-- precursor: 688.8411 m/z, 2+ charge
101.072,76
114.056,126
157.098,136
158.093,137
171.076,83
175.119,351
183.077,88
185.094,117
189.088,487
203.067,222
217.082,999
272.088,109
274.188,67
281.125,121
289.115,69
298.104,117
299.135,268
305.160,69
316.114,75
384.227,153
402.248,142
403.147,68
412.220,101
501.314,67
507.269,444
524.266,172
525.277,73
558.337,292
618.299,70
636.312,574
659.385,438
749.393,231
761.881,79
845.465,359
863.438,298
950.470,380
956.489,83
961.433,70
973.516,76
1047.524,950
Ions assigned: y1 +R (175.119) | y5 (507.269) | y6 +E (636.312) | y7 +I (749.393) | y8 +N (863.438) | y9 +S (950.470) | y10 +P (1047.524) | y10(2+) (524.266) | b2 +SE (217.082) | y1-NH3 (158.093) | y2-NH3 (305.160) | y6-H2O (618.299) | a2 (189.088) | int PS-CO (157.098) | int PS (185.094) | int PSN-H2O (281.125) | int PSN (299.135) | int LPSN (412.220)
Best hit: SELPSNIEGGAFR - 99%
Mods: none; Calculated mass: 1375.6732 Da; Share of listed intensity explained: 67%; Bond coverage: 8 of 12; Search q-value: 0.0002; From protein: 60S ribosomal protein L13 (un-25, Q7S709); Protein positions: 171-183; Organism: Neurospora crassa; Stretches of unproven order: S1-E2, G9-F12

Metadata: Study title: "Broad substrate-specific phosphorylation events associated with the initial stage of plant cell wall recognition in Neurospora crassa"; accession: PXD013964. The analysed material came from Neurospora crassa. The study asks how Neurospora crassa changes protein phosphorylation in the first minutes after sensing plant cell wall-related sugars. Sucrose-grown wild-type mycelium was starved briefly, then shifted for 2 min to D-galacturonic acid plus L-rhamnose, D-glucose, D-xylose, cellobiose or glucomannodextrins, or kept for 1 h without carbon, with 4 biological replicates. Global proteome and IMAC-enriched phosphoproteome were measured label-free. The sample: strain: FGSC 2489; genotype: wild type; medium: Vogel's salts, pre-grown on 2% sucrose; treatment: cellobiose; dose: 0.5%; time: 2 minute. enzyme=trypsin. Instrument | Q Exactive.